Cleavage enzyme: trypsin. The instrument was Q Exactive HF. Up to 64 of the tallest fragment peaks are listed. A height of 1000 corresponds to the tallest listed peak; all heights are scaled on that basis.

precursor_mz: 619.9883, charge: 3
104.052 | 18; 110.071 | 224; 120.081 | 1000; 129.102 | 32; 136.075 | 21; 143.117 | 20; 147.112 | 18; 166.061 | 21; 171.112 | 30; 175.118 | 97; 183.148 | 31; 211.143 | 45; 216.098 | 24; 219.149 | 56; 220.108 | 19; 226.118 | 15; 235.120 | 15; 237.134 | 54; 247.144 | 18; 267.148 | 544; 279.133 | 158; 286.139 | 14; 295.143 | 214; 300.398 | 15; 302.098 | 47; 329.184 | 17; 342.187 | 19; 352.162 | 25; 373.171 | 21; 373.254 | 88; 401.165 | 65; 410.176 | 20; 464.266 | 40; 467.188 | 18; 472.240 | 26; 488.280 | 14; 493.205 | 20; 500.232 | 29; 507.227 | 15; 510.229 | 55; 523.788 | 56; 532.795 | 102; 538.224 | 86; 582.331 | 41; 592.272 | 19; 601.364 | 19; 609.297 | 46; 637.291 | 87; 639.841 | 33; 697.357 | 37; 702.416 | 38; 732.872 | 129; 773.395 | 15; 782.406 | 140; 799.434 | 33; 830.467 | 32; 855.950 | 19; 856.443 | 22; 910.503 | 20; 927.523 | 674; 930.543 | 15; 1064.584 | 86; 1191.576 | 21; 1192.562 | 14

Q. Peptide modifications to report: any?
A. Nope.

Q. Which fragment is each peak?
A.
y1 +R	175.12
y3 +VV	373.25
y4 +D	488.28
y5 +L	601.36
y6 +T	702.42
y7 +Q	830.47
y8 +P	927.52
y8++	464.27
y9 +H	1064.58
y9++	532.80
y10++ +V	582.33
y11++ +D	639.84
y12++ +D	697.36
y13++ +A	732.87
y14++ +V	782.41
b2 +FF	295.14
y8-NH3	910.50
y9-H2O++	523.79
y14-H2O++	773.40
a2	267.15
int(VA-CO)	143.12
int(VA)	171.11
int(FV-CO)	219.15
int(PQ)	226.12
int(HP)	235.12
int(VH)	237.13
int(FV)	247.14
int(VAD)	286.14
int(ADD)	302.10
int(DVH)	352.16
int(VADD)	401.17
int(DDVH)	467.19
imm H	110.07
imm F	120.08

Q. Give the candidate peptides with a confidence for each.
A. FFVADDVHPQTLDVVR
Certainty: 99%

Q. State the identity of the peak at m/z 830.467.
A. m/z 830.467: y7, the last 7 residues (QTLDVVR), charge 1+.

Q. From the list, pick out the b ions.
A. b2.